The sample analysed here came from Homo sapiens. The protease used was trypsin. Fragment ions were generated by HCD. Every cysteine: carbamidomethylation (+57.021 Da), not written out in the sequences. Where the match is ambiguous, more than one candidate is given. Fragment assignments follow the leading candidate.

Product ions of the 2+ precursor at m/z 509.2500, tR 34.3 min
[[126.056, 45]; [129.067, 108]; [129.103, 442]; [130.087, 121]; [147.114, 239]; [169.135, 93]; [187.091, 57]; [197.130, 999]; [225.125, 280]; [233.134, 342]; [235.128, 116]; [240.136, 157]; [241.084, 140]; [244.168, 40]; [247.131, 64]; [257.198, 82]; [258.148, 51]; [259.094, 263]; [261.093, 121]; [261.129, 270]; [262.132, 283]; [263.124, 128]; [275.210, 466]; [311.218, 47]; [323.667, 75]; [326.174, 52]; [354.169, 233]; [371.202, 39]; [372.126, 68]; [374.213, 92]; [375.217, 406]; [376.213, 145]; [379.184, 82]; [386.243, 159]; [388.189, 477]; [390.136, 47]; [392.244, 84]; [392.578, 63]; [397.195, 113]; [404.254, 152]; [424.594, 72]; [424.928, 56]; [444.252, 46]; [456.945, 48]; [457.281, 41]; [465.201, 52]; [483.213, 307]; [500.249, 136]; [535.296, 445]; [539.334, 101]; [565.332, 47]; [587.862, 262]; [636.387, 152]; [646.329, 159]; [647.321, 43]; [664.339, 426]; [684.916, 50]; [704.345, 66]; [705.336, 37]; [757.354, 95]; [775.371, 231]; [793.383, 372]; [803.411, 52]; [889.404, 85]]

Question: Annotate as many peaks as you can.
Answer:
147.11	y1 +K
275.21	y2 +K
404.25	y3 +E
535.30	y4 +M
664.34	y5 +E
793.38	y6 +E
397.20	y6^2
225.13	b2 +(pyro)-QI
354.17	b3 +E
483.21	b4 +E
129.10	y1-H2O
130.09	y1-NH3
257.20	y2-H2O
386.24	y3-H2O
646.33	y5-H2O
323.67	y5-H2O^2
775.37	y6-H2O
388.19	y6-H2O^2
465.20	b4-H2O
197.13	a2
326.17	a3
500.25	parent-H2O^2
240.14	internal EK-H2O
241.08	internal EE-H2O
258.15	internal EK
259.09	internal EE
261.09	internal EM
372.13	internal EEM-H2O
390.14	internal EEM

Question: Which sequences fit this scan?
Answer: (pyro)-QIEEMEKK, probability 90%